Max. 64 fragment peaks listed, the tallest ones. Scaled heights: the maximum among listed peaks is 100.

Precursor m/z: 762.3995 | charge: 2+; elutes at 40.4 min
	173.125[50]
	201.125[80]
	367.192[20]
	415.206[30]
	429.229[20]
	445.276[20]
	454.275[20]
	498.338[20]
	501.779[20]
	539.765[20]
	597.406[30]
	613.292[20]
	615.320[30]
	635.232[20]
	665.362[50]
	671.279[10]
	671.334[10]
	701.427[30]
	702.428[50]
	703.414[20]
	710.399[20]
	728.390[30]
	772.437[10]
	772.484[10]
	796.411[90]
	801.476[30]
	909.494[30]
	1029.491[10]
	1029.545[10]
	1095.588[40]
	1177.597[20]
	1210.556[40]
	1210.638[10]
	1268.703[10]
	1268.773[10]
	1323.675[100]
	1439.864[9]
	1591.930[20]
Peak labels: {"y3": 367.192, "y6": 665.362, "y7": 796.411, "y8": 909.494, "y11": 1323.675, "b2": 201.125, "b4": 429.229, "b5": 615.320, "b6": 728.390, "b9": 1029.545, "y9-NH3 2+": 539.765, "b6-H2O": 710.399, "a2": 173.125}
Proposed peptides: {"TVLDWIMGIQYGK": "confident"}
Formula: C71H110N16O19S | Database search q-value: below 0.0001 | Measured neutral mass: 1522.784 Da | Stretches of unproven order: T1-V2, L3-D4, G8-I9, Y11-K13

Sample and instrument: Sample details: organism: Schwanniomyces etchellsii; strain: CECT 11406; material: yeast cells. The proteins had been digested by trypsin. The instrument was TripleTOF 6600+.